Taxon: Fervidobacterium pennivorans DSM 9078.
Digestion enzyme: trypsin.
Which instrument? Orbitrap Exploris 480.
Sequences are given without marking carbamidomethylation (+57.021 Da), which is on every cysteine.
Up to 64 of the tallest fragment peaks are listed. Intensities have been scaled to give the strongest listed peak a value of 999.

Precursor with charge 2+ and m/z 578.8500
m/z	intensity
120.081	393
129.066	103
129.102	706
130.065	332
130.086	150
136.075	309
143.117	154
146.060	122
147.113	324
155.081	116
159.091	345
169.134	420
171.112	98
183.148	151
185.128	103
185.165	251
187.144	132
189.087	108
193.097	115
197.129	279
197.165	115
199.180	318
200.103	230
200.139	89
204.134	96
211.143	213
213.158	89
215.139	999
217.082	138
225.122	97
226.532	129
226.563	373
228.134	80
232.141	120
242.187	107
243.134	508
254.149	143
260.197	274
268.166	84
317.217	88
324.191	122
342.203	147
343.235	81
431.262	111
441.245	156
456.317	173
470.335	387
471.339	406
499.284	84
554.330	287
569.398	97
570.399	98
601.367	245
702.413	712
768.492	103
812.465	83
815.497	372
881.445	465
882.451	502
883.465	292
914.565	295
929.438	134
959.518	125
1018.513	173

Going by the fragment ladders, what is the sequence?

Taking the precursor at m/z 578.8500 with its charge of 2+, we get a neutral mass of 1155.685 Da.

y series, reading in from the C-terminus, initial value water plus a proton (19.018):
y1 147.113: +128.095 = K
y2 204.134: +57.021 = G
y3 317.217: +113.083 = L/I
y4 431.262: +114.045 = N
y6 601.367: +170.105 = a gap that could be A + V, or G + L/I
y7 702.413: +101.046 = T
y8 815.497: +113.084 = L/I
y9 914.565: +99.068 = V
Last y -> MH+ (whole peptide): 242.13 = a gap that could be E + L/I, or K + N

b ladder (N-terminus first), start = proton (1.007):
b2 243.134: +242.127 = a gap that could be E + L/I, or K + N
b3 342.203: +99.069 = V

Partial sequence: {242.127}VLT{170.105}NLGK. Read L as L or I.

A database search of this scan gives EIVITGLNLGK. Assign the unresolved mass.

EI accounts for the 242.127 gap (calc. 242.127).
GL accounts for the 170.105 gap (calc. 170.106).
Its calculated mass is 1155.686 Da, and the precursor gives 1155.685.

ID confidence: confident
Peak assignments:
ion	m/z
y1-H2O	129.102
y1-NH3	130.086
y1	147.113
y2	204.134
a2	215.139
b2-H2O	225.122
b2	243.134
y3	317.217
b3-H2O	324.191
b3	342.203
y4	431.262
y6	601.367
y7	702.413
y8	815.497
y9	914.565